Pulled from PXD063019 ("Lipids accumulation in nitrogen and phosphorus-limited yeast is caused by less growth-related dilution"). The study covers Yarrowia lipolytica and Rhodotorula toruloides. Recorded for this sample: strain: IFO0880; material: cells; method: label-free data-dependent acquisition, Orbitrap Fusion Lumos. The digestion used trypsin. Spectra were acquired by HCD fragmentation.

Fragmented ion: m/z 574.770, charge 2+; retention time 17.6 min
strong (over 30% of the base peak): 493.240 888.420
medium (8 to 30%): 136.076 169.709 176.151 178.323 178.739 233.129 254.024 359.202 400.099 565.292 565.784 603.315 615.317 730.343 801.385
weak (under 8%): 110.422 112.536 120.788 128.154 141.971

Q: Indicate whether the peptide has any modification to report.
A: No, none.

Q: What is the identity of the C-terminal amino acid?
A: Arginine (R)

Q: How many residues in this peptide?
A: Number of residues: 10.

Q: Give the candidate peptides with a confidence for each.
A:
#1 YPSADQQPSR (0.99)

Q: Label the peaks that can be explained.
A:
- 136.076: imm(Y)
- 233.129: a_2
- 359.202: y_3
- 493.240: y_9^2+
- 615.317: y_5
- 730.343: y_6
- 801.385: y_7
- 888.420: y_8